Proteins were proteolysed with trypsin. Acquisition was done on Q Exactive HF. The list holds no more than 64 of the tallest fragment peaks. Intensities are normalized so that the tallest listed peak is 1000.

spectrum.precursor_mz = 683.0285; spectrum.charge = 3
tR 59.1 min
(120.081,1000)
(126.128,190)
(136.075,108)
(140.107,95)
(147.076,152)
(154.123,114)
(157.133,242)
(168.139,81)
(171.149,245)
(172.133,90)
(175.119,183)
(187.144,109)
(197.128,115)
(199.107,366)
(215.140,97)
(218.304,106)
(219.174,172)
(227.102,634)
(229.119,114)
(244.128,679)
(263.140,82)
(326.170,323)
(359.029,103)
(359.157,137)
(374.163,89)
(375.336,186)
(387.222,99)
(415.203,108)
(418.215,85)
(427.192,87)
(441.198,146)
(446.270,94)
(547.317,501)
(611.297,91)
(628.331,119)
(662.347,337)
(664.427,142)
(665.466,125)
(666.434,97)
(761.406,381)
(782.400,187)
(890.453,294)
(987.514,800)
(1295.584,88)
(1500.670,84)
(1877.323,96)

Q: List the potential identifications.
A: ITAENVATLFPEVDTSLAR
Chance of being right: 99%

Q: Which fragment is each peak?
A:
175.12,y1
446.27,y4
547.32,y5
662.35,y6
761.41,y7
890.45,y8
987.51,y9
215.14,b2
628.33,b6
197.13,b2-H2O
611.30,b6-NH3
782.40,b8-H2O
187.14,a2
199.11,int. PE-CO
227.10,int. PE
229.12,int. EV
326.17,int. PEV
441.20,int. PEVD
120.08,immonium F

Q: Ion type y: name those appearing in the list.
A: y1, y4, y5, y6, y7, y8 and y9.

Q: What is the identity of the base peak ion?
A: m/z 120.081 is identified as immonium F, representing the immonium ion of phenylalanine.